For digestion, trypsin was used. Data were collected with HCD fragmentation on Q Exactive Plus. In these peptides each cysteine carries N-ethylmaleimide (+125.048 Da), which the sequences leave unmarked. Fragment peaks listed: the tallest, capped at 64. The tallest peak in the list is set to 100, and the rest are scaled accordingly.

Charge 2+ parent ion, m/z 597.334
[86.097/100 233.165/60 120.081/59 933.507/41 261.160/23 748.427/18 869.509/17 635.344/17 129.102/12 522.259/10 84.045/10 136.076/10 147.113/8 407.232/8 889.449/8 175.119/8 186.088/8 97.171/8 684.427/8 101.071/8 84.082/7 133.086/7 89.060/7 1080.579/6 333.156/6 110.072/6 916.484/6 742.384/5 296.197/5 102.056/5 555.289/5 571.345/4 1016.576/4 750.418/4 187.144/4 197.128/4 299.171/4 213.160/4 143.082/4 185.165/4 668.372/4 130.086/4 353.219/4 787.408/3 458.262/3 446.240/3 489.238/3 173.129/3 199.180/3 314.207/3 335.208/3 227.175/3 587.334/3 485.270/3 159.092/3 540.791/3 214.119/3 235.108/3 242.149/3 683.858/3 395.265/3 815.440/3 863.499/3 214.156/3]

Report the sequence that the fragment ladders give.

With m/z 597.334 and charge 2+, the precursor has a neutral mass of 1192.653 Da.

Reading from the C-terminal end, the y series starts at water plus a proton (19.018):
y1 147.113: +128.095 = K
y3 407.232: +260.119 = tentatively L/I + M(+15.99), or P + Y, order unknown
y4 522.259: +115.027 = D
y5 635.344: +113.085 = L/I
y6 748.427: +113.083 = L/I
y8 933.507: +185.080 = tentatively A + N, or G + Q, order unknown
y9 1080.579: +147.072 = F
Beyond the last y ion, up to the whole peptide (MH+): 113.08 = L/I

Start at 1.007 (a proton) and follow the b series from the N-terminus:
b2 261.160: +260.153 = tentatively F + L/I, order unknown
b4 446.240: +185.080 = tentatively A + N, or G + Q, order unknown

What the steps support is LF<185.080>LLD<260.119>K; they leave the rest open. L = Leu or Ile.

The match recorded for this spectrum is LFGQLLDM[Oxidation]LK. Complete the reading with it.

185.080 Da is GQ, whose residues add up to 185.080.
260.119 Da is M[Oxidation]L, whose residues add up to 260.119.
Total: 1192.653 Da calculated, 1192.653 Da from the precursor.

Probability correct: 99%
Labelled peaks:
  84.045 Imm-Q-NH3
  84.082 Imm-K-NH3
  86.097 Imm-L/I
  101.071 Imm-Q
  120.081 Imm-F
  129.102 y1-H2O+
  130.086 y1-NH3+
  147.113 y1+
  186.088 internal GQ
  199.180 internal LL-CO
  214.156 internal QL-CO
  227.175 internal LL
  233.165 a2+
  242.149 internal QL
  261.160 b2+
  299.171 internal GQL
  333.156 internal FGQ
  407.232 y3+
  446.240 b4+
  458.262 y4-CH4SO+
  489.238 internal LLDM[Oxidation]
  522.259 y4+
  540.791 y9++
  571.345 y5-CH4SO+
  635.344 y5+
  684.427 y6-CH4SO+
  748.427 y6+
  869.509 y8-CH4SO+
  916.484 y8-NH3+
  933.507 y8+
  1016.576 y9-CH4SO+
  1080.579 y9+